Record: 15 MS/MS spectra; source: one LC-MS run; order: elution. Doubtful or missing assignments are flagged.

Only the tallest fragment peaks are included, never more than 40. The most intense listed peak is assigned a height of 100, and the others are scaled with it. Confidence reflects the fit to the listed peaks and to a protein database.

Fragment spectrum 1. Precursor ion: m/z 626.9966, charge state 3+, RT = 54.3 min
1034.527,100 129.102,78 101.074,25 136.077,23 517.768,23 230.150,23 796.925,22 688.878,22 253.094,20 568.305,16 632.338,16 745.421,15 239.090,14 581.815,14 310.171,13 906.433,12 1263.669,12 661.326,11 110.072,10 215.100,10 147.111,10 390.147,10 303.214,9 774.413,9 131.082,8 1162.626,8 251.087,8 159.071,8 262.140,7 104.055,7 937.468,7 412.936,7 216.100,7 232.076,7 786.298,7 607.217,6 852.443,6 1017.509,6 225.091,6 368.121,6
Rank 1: ASQCIITKPYLNEDRK, 0.99
Elemental formula: C81H135N23O26S
Neutral mass: 1877.968 Da
Explained peaks:
* 1034.53 = y8
* 129.10 = y1-H2O
* 136.08 = Imm-Y
* 517.77 = y8 2+
* 230.15 = internal TK
* 796.93 = y13 2+
* 688.88 = y11 2+
* 632.34 = y10 2+
* 745.42 = y12 2+
* 581.82 = y9 2+
* 1263.67 = y10
* 661.33 = y5
* 147.11 = y1
* 390.15 = b4
* 303.21 = y2
* 774.41 = y6
* 131.08 = a2
* 1162.63 = y9
* 937.47 = y7
* 232.08 = internal QC
* 852.44 = y14-NH3 2+
* 1017.51 = y8-NH3

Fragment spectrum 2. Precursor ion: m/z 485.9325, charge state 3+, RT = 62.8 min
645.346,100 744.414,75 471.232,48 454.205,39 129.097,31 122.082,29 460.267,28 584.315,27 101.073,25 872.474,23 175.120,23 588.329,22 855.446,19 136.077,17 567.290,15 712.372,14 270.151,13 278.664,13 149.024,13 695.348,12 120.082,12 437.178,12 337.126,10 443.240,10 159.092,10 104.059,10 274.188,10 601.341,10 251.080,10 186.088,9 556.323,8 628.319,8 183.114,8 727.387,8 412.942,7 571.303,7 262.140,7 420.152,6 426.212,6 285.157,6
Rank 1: KNNNIQVGQWVR, 0.99
Elemental formula: C63H102N22O18
Protein's organism: Paramecium tetraurelia
Neutral mass: 1454.776 Da
Explained peaks:
* 645.35 = y5
* 744.41 = y6
* 471.23 = b4
* 454.21 = b4-NH3
* 460.27 = y3
* 584.32 = b5
* 872.47 = y7
* 175.12 = y1
* 588.33 = y4
* 855.45 = y7-NH3
* 567.29 = b5-NH3
* 712.37 = b6
* 695.35 = b6-NH3
* 443.24 = y3-NH3
* 159.09 = Imm-W
* 274.19 = y2
* 186.09 = internal GQ
* 556.32 = a5
* 628.32 = y5-NH3
* 727.39 = y6-NH3
* 571.30 = y4-NH3
* 285.16 = internal QVG

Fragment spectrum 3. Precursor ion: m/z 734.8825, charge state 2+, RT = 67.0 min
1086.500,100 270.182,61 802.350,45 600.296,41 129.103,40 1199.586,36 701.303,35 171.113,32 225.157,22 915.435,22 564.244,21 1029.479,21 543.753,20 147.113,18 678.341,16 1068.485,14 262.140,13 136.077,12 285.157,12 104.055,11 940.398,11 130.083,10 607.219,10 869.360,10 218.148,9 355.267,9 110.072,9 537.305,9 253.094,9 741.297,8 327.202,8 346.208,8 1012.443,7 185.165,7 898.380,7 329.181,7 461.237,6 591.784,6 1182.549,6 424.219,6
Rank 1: IGVIGNLTHCDQAK, 0.99
Elemental formula: C62H105N19O20S
Neutral mass: 1467.750 Da
Explained peaks:
* 1086.50 = y10
* 270.18 = b3
* 802.35 = y7
* 600.30 = y11 2+
* 129.10 = y1-H2O
* 1199.59 = y11
* 701.30 = y6
* 171.11 = b2
* 915.44 = y8
* 564.24 = y5
* 1029.48 = y9
* 543.75 = y10 2+
* 147.11 = y1
* 678.34 = y13 2+
* 1068.49 = y10-H2O
* 285.16 = internal IGN
* 218.15 = y2
* 110.07 = Imm-H
* 537.31 = b6-NH3
* 327.20 = internal GVIG
* 346.21 = y3
* 1012.44 = y9-NH3
* 329.18 = y3-NH3
* 461.24 = y4
* 591.78 = y11-NH3 2+
* 1182.55 = y11-NH3

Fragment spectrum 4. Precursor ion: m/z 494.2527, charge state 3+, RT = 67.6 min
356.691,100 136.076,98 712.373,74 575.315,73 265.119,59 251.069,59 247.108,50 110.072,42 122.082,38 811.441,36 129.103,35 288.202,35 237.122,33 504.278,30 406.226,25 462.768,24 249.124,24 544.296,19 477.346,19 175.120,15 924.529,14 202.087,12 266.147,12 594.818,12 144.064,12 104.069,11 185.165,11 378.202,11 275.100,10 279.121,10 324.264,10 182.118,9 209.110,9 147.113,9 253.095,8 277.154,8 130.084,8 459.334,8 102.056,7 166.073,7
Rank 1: EYTYLVHASEIR, 0.99
Elemental formula: C67H101N17O21
Protein's organism: Paramecium tetraurelia
Neutral mass: 1479.736 Da
Explained peaks:
* 356.69 = y6 2+
* 136.08 = Imm-Y
* 712.37 = y6
* 575.32 = y5
* 265.12 = a2
* 110.07 = Imm-H
* 811.44 = y7
* 288.20 = y2
* 504.28 = y4
* 406.23 = y7 2+
* 462.77 = y8 2+
* 544.30 = y9 2+
* 175.12 = y1
* 924.53 = y8
* 594.82 = y10 2+
* 378.20 = internal TYL
* 275.10 = b2-H2O
* 277.15 = internal YL
* 102.06 = a1

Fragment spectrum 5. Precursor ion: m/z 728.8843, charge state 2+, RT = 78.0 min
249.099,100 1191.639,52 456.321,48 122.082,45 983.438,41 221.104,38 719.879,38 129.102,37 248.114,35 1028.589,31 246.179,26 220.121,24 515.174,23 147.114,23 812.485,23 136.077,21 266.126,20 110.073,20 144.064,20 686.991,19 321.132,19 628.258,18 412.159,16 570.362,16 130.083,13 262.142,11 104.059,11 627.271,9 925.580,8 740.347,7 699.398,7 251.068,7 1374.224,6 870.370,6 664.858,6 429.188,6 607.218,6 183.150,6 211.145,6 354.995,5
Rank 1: QHYCIIENPIVK, 0.99
Elemental formula: C66H105N17O18S
Neutral mass: 1455.754 Da
Explained peaks:
* 249.10 = b2-NH3
* 1191.64 = y10
* 456.32 = y4
* 983.44 = b8-H2O
* 719.88 = precursor-H2O 2+
* 129.10 = y1-H2O
* 248.11 = b2-H2O
* 1028.59 = y9
* 246.18 = y2
* 515.17 = b4-NH3
* 147.11 = y1
* 812.49 = y7
* 136.08 = Imm-Y
* 266.13 = b2
* 110.07 = Imm-H
* 628.26 = b5-NH3
* 412.16 = b3-NH3
* 570.36 = y5
* 627.27 = b5-H2O
* 925.58 = y8
* 740.35 = b6-H2O
* 699.40 = y6
* 870.37 = b7-NH3
* 664.86 = y11 2+
* 429.19 = b3
* 183.15 = internal PI-CO
* 211.15 = internal PI

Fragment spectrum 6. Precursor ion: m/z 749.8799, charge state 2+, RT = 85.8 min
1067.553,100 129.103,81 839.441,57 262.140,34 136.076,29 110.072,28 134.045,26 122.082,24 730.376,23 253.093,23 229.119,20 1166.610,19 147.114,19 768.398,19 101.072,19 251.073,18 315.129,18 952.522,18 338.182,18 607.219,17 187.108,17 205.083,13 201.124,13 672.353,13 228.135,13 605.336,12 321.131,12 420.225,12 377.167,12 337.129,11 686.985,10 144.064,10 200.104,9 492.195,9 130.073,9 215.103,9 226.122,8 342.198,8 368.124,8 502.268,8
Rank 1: SIHPGLYAIDVQAD, 0.99
Elemental formula: C67H103N17O22
Neutral mass: 1497.745 Da
Explained peaks:
* 1067.55 = b10
* 839.44 = b8
* 136.08 = Imm-Y
* 110.07 = Imm-H
* 134.05 = y1
* 229.12 = internal ID
* 1166.61 = b11
* 768.40 = b7
* 101.07 = Imm-Q
* 315.13 = y3-H2O
* 952.52 = b9
* 338.18 = b3
* 187.11 = internal DV-CO
* 205.08 = y2
* 201.12 = b2
* 228.14 = internal VQ
* 605.34 = b6
* 420.23 = b8 2+
* 200.10 = internal QA
* 215.10 = internal DV
* 502.27 = internal PGLYA

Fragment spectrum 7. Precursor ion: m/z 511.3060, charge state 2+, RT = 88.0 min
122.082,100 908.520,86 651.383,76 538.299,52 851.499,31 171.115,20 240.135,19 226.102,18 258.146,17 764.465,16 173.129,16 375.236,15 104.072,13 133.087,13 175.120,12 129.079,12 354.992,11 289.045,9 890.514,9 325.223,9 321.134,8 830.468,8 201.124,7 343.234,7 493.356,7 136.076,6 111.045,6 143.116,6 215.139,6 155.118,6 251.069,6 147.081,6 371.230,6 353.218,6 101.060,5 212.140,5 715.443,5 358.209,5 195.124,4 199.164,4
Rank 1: IGSILYSLR, 0.99
Elemental formula: C47H80N12O13
Protein's organism: Paramecium tetraurelia
Neutral mass: 1020.597 Da
Explained peaks:
* 908.52 = y8
* 651.38 = y5
* 538.30 = y4
* 851.50 = y7
* 171.12 = b2
* 240.14 = b3-H2O
* 258.15 = b3
* 764.47 = y6
* 173.13 = internal SI-CO
* 375.24 = y3
* 175.12 = y1
* 890.51 = y8-H2O
* 201.12 = internal SI
* 343.23 = a4
* 136.08 = Imm-Y
* 143.12 = a2
* 371.23 = b4
* 353.22 = b4-H2O
* 358.21 = y3-NH3

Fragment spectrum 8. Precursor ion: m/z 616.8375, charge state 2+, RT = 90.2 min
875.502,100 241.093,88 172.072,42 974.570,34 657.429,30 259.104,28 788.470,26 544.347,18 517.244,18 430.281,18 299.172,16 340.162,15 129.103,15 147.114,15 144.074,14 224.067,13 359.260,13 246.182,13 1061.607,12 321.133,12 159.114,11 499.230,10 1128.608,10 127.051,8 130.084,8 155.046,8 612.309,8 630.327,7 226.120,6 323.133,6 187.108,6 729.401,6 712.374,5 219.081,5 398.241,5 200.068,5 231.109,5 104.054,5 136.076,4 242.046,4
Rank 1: NGSVSMLNALVK, 0.99
Elemental formula: C52H93N15O17S
Neutral mass: 1231.660 Da
Explained peaks:
* 875.50 = y8
* 241.09 = b3-H2O
* 172.07 = b2
* 974.57 = y9
* 657.43 = y6
* 259.10 = b3
* 788.47 = y7
* 544.35 = y5
* 299.17 = internal LNA
* 340.16 = b4-H2O
* 129.10 = y1-H2O
* 147.11 = y1
* 246.18 = y2
* 1061.61 = y10
* 159.11 = internal SV-CO
* 130.08 = y1-NH3
* 155.05 = b2-NH3
* 187.11 = internal SV
* 219.08 = internal SM
* 398.24 = internal NALV
* 231.11 = a3
* 104.05 = Imm-M

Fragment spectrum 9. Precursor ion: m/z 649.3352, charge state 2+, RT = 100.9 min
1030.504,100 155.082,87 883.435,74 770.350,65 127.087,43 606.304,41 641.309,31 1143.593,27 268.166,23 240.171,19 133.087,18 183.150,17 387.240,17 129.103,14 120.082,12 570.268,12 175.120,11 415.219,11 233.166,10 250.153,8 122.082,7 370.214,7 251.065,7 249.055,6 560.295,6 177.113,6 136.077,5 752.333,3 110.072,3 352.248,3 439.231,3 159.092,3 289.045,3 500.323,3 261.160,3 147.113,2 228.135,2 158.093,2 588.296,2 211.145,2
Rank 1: GPIFIEAMTYR, 0.99
Elemental formula: C60H92N14O16S
Neutral mass: 1296.656 Da
Explained peaks:
* 1030.50 = y8
* 155.08 = b2
* 883.44 = y7
* 770.35 = y6
* 127.09 = a2
* 641.31 = y5
* 1143.59 = y9
* 268.17 = b3
* 240.17 = a3
* 183.15 = internal PI-CO
* 120.08 = Imm-F
* 570.27 = y4
* 175.12 = y1
* 233.17 = internal IF-CO
* 250.15 = b3-H2O
* 136.08 = Imm-Y
* 752.33 = y6-H2O
* 439.23 = y3
* 261.16 = internal IF
* 158.09 = y1-NH3
* 211.15 = internal PI

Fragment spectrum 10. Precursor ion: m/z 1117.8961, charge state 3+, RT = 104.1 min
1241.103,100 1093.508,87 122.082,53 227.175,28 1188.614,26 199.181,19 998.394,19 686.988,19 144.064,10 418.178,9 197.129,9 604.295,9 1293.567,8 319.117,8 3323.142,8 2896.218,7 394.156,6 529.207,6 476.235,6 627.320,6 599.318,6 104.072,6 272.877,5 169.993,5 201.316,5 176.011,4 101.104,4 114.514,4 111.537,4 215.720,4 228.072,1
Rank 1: IIMTNAQVPVVPGYHGENQDPNFLLQEAEK, 0.60
Neutral mass: 3350.666 Da
Explained peaks:
* 1241.10 = y22 2+
* 1093.51 = y19 2+
* 227.18 = b2
* 1188.61 = y10
* 199.18 = a2
* 418.18 = internal MTNA
* 197.13 = internal VP
* 604.30 = y5
* 476.24 = y4
* 627.32 = b6-NH3

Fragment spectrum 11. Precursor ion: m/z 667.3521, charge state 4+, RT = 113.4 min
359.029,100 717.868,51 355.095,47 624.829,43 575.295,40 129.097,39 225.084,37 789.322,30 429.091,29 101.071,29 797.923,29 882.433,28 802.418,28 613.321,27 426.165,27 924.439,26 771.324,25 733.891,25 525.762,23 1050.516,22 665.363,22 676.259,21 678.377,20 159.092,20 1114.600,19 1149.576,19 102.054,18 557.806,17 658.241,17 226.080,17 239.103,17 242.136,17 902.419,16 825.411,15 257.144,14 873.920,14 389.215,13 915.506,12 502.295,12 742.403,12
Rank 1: ENEALKQEIQQLQAQLHYLNQK, 0.90
Elemental formula: C116H188N34O38
Protein's organism: Paramecium tetraurelia
Neutral mass: 2665.379 Da
Explained peaks:
* 101.07 = Imm-Q
* 797.92 = y13-NH3 2+
* 802.42 = y6
* 613.32 = y10-NH3 2+
* 426.17 = b4-H2O
* 924.44 = b8-H2O
* 733.89 = y12-NH3 2+
* 665.36 = y5
* 678.38 = y11 2+
* 1114.60 = y9
* 102.05 = a1
* 557.81 = y9 2+
* 226.08 = b2-H2O
* 389.22 = y3
* 915.51 = y7
* 502.30 = y4
* 742.40 = y12 2+

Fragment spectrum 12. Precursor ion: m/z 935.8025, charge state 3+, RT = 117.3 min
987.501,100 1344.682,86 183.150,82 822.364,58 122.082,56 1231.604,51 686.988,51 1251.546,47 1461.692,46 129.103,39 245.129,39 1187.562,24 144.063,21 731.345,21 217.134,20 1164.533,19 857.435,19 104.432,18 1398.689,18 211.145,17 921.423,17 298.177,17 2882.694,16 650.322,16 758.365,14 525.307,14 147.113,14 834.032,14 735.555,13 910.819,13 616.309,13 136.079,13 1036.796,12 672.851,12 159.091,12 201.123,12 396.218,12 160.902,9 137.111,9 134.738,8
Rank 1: KVGYNPDNVPFIPISGWVGDNM(ox)LEK, 0.90
Elemental formula: C128H193N31O38S
Neutral mass: 2804.386 Da
Explained peaks:
* 987.50 = b9
* 1344.68 = b12
* 822.36 = y7
* 1231.60 = b11
* 1251.55 = y11
* 1461.69 = y13
* 129.10 = y1-H2O
* 245.13 = internal PF
* 1187.56 = y11-CH4SO
* 731.35 = y13 2+
* 217.13 = internal PF-CO
* 1164.53 = y10
* 857.44 = y8-CH4SO
* 211.15 = b2-NH3
* 921.42 = y8
* 298.18 = internal PIS
* 650.32 = y5
* 758.37 = y7-CH4SO
* 147.11 = y1
* 616.31 = b11 2+
* 136.08 = Imm-Y
* 672.85 = b12 2+
* 159.09 = Imm-W
* 201.12 = internal IS

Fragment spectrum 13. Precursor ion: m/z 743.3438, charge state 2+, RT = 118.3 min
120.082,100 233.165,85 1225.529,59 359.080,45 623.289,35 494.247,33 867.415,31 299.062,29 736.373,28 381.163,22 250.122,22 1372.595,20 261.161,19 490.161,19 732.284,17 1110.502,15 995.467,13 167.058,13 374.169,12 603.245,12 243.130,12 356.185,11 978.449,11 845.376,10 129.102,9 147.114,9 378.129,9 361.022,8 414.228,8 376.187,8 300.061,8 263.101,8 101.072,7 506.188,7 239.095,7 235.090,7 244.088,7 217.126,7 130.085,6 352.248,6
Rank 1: IFDDQMIELMCK, 0.99
Elemental formula: C64H104N14O20S3
Protein's organism: Paramecium tetraurelia
Neutral mass: 1484.673 Da
Explained peaks:
* 120.08 = Imm-F
* 233.17 = a2
* 1225.53 = y10
* 623.29 = y5
* 494.25 = y4
* 867.42 = y7
* 736.37 = y6
* 381.16 = y3
* 250.12 = y2
* 1372.60 = y11
* 261.16 = b2
* 490.16 = internal DDQM
* 1110.50 = y9
* 995.47 = y8
* 978.45 = y8-NH3
* 129.10 = y1-H2O
* 147.11 = y1
* 378.13 = internal FDD
* 376.19 = b3
* 263.10 = internal FD
* 101.07 = Imm-Q
* 506.19 = internal FDDQ
* 130.09 = y1-NH3

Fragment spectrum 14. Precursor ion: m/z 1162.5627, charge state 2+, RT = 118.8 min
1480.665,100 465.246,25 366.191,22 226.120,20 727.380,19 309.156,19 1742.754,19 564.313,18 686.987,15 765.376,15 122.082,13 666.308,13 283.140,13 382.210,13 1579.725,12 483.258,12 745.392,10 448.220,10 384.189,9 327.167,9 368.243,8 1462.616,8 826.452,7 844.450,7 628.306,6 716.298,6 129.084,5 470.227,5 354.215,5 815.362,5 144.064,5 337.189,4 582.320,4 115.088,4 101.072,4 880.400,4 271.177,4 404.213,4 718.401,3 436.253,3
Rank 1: VGPQTVYVPTGDVMDVFDAADK, 0.90
Elemental formula: C103H158N24O35S
Neutral mass: 2323.111 Da
Explained peaks:
* 1480.67 = y14
* 465.25 = b5-H2O
* 226.12 = internal PQ
* 727.38 = b7-H2O
* 309.16 = internal PQT-H2O
* 564.31 = b6-H2O
* 765.38 = y7
* 666.31 = y6
* 283.14 = internal GPQ
* 382.21 = b4
* 1579.73 = y15
* 483.26 = b5
* 745.39 = b7
* 384.19 = internal GPQT
* 327.17 = internal PQT
* 826.45 = b8-H2O
* 844.45 = b8
* 470.23 = internal PTGDV
* 354.22 = a4
* 582.32 = b6
* 880.40 = y8
* 404.21 = y4

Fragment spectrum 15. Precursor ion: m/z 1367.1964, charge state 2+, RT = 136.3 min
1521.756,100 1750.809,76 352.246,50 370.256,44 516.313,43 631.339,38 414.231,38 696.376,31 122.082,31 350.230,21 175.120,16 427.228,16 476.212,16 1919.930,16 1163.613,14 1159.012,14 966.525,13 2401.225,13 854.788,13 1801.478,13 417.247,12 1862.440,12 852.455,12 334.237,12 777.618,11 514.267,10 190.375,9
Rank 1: AGLGQSTVVGIGGDPFNGTNFIDVLER, 0.90
Elemental formula: C120H189N33O40
Neutral mass: 2732.378 Da
Explained peaks:
* 1521.76 = y13
* 1750.81 = y16
* 516.31 = y4
* 631.34 = y5
* 696.38 = b8-H2O
* 175.12 = y1
* 427.23 = b5
* 1163.61 = y10
* 966.53 = b11-NH3
* 417.25 = y3
* 852.46 = b10-H2O
* 514.27 = b6

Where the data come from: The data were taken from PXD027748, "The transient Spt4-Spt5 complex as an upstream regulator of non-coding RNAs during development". Derived from Paramecium tetraurelia. The study examines the role of the Spt4-Spt5 elongation complex in germline non-coding transcription during meiosis in Paramecium tetraurelia. Cells expressing 3xFLAG-tagged Spt4mB or Spt5m, and control cells, were harvested at the start of the sexual cycle, and anti-FLAG pull-downs were analysed by mass spectrometry to identify interacting proteins. Experimental condition: material: whole-cell extract; time: beginning of sexual cycle (meiosis); medium: WGP medium, then starved; extract: anti-FLAG immunoprecipitate. Proteins were proteolysed with trypsin. The experiment used Q Exactive as its mass spectrometer.